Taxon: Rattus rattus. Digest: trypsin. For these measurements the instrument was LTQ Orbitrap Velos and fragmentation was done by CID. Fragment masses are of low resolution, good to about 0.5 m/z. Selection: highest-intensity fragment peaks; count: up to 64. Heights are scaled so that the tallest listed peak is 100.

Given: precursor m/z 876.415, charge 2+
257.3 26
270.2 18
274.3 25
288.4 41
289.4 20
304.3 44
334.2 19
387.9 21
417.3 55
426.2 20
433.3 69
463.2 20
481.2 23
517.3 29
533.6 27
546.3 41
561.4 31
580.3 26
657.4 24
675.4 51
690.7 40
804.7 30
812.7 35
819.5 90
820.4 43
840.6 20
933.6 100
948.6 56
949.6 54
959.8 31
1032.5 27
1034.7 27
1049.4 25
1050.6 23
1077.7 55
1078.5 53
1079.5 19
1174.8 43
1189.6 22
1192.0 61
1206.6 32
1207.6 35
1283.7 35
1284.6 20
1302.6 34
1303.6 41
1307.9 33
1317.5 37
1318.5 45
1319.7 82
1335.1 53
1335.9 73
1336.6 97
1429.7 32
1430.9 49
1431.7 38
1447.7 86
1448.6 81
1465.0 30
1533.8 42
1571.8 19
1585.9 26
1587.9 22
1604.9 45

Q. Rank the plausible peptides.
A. [iTRAQ8plex]-QQEEEEEEERL, 99%

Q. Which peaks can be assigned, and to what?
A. y2 = 288.4; y3 = 417.3; y4 = 546.3; y5 = 675.4; y6 = 804.7; y7 = 933.6; y10 = 1319.7; b1 = 433.3; b2 = 561.4; b3 = 690.7; b4 = 819.5; b5 = 948.6; b6 = 1077.7; b7 = 1206.6; b8 = 1335.9; y2-H2O = 270.2; y5-H2O = 657.4; b7-NH3 = 1189.6; a2 = 533.6; b4 13C = 820.4

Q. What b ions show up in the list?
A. b1, b2, b3, b4, b5, b6, b7 and b8.